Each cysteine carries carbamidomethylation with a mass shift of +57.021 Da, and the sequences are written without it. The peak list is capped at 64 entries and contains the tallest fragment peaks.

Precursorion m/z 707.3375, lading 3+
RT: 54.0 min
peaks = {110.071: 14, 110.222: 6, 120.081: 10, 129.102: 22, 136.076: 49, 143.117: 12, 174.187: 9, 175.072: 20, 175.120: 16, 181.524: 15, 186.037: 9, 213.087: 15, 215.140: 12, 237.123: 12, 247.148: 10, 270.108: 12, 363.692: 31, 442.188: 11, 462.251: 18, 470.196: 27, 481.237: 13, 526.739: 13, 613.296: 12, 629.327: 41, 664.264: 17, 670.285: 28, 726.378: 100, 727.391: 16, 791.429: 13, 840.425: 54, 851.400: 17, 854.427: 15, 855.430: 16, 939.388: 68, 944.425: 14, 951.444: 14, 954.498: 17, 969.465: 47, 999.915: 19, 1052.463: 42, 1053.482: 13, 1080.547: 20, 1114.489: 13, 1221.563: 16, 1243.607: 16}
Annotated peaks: [(726.378, "y6"), (939.388, "b10"), (840.425, "y7"), (969.465, "y8"), (1052.463, "b11"), (629.327, "y5"), (363.692, "y6++"), (670.285, "b7"), (470.196, "b10++"), (175.120, "y1"), (213.087, "int. PD"), (951.444, "y8-H2O"), (110.071, "imm. H"), (526.739, "b11++"), (270.108, "int. GPD")]
Leading candidate: ASHSTDAGPDLVENPPEIDR (prob. 0.90)
Precursor mass error: +4.2 ppm
Share of listed intensity explained: 53%
Cleavages seen: 8 of 19
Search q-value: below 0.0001
From protein: Uncharacterized protein (TGME49_211460, A0A125YMI0)
Residues: 582-601
Stretches of unproven order: A1-A7, G8-D10, P16-D19

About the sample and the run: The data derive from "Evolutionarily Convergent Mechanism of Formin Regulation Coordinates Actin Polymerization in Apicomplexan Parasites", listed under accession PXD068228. Species of origin: Toxoplasma gondii ME49. Experimental condition: strain: ME49; extract: in-gel tryptic digest. Proteins were digested with trypsin. Instrument of acquisition: Orbitrap Eclipse.